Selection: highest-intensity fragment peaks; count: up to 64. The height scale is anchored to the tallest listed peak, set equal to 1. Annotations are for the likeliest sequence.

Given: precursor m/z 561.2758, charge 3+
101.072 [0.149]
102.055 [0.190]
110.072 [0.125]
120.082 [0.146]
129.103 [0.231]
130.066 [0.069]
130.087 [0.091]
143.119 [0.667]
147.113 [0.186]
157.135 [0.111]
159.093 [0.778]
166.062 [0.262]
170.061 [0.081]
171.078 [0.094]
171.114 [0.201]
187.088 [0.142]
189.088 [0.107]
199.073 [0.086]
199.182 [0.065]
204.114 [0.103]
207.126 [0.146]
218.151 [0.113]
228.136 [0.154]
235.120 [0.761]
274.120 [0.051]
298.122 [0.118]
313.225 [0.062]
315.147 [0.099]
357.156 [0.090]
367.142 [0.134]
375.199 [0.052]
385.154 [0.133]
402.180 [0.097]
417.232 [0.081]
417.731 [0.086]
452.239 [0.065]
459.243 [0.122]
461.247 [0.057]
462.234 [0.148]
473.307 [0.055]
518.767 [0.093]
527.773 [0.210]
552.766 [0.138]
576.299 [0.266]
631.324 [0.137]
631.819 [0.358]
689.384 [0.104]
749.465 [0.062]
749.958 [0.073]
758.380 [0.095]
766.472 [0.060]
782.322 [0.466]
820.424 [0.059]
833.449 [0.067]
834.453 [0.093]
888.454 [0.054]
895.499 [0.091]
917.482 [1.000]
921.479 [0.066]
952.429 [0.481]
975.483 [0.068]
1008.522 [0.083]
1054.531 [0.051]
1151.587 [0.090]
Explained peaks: Q immonium = 101.072; a1 = 102.055; H immonium = 110.072; y1-H2O = 129.103; y1-NH3 = 130.087; y1 = 147.113; W immonium = 159.093; a2 = 189.088; b2-H2O = 199.073; int(PH-CO) = 207.126; y2 = 218.151; int(PH) = 235.120; int(SW) = 274.120; y3-H2O = 313.225; int(WQ) = 315.147; b3-H2O = 385.154; int(SWQ) = 402.180; y9^2 = 459.243; y5 = 473.307; y10-H2O^2 = 518.767; y10^2 = 527.773; y11^2 = 576.299; y12-H2O^2 = 631.324; y12-NH3^2 = 631.819; y7 = 689.384; y8 = 820.424; y9 = 917.482; y10 = 1054.531; y11 = 1151.587
Call: ESWQPHPMSEAALAK [0.99]
Modifications: none
Molecular formula: C74H112N20O23S
Precursor error: +7.5 ppm
Share of listed intensity explained: 55%
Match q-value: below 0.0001
Protein: Formate-dependent phosphoribosylglycinamide formyltransferase (purT, A0A4P6HHF1)
Position in protein: 232-246

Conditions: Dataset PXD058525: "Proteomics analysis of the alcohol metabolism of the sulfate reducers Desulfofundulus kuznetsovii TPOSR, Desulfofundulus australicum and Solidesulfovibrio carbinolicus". Sample details: material: cells; genotype: wild type; treatment: electron donor: methanol; dose: 20 mM; medium: sulfate basal medium with cobalt and vitamin B12; time: mid-exponential phase. Enzyme used for proteolysis: trypsin. The fragmentation method was HCD, and the measurements were made on Orbitrap Exploris 480.